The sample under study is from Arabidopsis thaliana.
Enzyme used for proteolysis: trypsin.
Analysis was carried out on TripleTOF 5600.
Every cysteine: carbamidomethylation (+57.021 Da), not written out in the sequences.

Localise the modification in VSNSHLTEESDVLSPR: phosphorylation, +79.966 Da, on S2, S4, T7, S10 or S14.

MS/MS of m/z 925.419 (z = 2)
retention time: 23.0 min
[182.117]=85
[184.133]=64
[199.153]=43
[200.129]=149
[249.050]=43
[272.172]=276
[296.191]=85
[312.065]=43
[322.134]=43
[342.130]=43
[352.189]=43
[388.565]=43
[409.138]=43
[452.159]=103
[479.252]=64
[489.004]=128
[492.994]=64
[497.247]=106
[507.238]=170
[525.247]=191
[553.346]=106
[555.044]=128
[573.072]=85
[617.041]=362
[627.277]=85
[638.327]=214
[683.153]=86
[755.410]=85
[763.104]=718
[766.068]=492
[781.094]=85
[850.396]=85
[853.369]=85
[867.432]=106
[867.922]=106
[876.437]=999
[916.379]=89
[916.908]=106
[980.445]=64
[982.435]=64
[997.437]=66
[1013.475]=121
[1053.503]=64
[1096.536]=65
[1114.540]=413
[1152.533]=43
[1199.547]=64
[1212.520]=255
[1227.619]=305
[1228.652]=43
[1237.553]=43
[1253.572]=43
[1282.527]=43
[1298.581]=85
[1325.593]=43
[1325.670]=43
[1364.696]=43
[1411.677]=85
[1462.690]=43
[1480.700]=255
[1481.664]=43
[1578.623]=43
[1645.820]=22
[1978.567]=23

The modification is on S14: VSNSHLTEESDVLS(ph)PR. Ion evidence (b12 at 1298.581 and b13 at 1411.677) fits S14, not S10. Modification at S14 explains y7 at 853.369, b12 at 1298.581 and b13 at 1411.677; modification at T7 does not. Judged by b5 at 525.247, b6 at 638.327 and y10 at 1212.520, the fit is to S14 and not to S4.

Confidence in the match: high
Ions assigned: 272.172 = y2, 853.369 = y7, 982.435 = y8, 1212.520 = y10, 1325.593 = y11, 525.247 = b5, 638.327 = b6, 1298.581 = b12, 1411.677 = b13, 553.346 = y5-H3PO4, 755.410 = y7-H3PO4, 1013.475 = y9-H3PO4, 1114.540 = y10-H3PO4, 1227.619 = y11-H3PO4, 1364.696 = y12-H3PO4, 507.238 = b5-H2O, 850.396 = b8-H2O, 980.445 = b9-NH3, 1480.700 = b14-H3PO4, 497.247 = a5, 876.437 = parent-H3PO4(2+), 916.908 = parent-NH3(2+)